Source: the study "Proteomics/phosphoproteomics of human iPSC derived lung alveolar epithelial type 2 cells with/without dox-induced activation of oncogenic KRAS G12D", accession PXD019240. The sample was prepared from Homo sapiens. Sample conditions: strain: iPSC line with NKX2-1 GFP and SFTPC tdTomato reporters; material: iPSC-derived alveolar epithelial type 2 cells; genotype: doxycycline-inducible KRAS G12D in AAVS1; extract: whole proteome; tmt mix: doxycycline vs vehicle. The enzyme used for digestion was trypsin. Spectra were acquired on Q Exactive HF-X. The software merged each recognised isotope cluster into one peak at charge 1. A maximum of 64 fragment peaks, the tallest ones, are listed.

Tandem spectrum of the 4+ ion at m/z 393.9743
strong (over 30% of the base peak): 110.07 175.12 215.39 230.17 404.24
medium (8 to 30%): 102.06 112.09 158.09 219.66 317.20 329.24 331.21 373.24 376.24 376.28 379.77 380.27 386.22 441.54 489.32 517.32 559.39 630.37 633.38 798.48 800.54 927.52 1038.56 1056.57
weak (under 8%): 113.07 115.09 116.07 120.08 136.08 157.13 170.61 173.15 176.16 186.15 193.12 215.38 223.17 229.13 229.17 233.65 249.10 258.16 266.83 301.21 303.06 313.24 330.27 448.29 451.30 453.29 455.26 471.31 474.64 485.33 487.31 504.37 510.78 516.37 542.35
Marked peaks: whole tag = 230.17, y1 = 175.12, b2 = 404.24, immonium H = 110.07, y4 = 798.48, y6 = 1056.57, immonium E = 102.06, b1 = 317.20, y5 = 927.52, y1-NH3 = 158.09, a2 = 376.24, y6-H2O = 1038.56, y3²⁺ = 331.21, b2-H2O = 386.22, b3 = 517.32, immonium R-NH3 = 112.09, a3 = 489.32, y4³⁺ = 266.83, y5-H2O²⁺ = 455.26, int(K(tmt)E) = 487.31
Candidate peptides:
  (tmt)-SSLEEHK(tmt)ER - confident
Mods: a TMT 6/10/11-plex tag on the N-terminus and a TMT 6/10/11-plex tag on K7 | Elemental formula: C61[13C]8H115N17[15N]2O22 | Calculated monoisotopic mass: 1571.8673 Da | Error: +0.5 ppm | Intensity explained: 58% | Bond coverage: 7 of 8 | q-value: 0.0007 | Order taken from the database: K7-E8